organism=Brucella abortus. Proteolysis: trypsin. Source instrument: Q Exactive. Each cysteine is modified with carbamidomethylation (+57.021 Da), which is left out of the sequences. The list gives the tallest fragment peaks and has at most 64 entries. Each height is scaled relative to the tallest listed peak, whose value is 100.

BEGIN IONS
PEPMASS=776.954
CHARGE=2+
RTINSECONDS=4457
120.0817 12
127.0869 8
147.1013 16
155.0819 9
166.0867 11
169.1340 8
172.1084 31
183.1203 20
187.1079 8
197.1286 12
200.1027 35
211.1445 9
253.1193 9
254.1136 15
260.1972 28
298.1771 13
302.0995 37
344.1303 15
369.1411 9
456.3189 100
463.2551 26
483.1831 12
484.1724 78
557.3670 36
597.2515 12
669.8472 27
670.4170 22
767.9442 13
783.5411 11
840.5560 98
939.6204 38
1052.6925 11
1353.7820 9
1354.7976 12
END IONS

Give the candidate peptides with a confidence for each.
1. QAADDLVGLLTPVLK (prob. 99%)

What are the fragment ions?
169.1340,int(PV-CO)
172.1084,a2
197.1286,int(PV)
200.1027,b2
254.1136,b3-NH3
260.1972,y2
298.1771,int(TPV)
302.0995,int(ADD)
369.1411,b4-NH3
456.3189,y4
483.1831,b5-H2O
484.1724,b5-NH3
557.3670,y5
597.2515,b6-NH3
767.9442,precursor-H2O^2+
783.5411,y7
840.5560,y8
939.6204,y9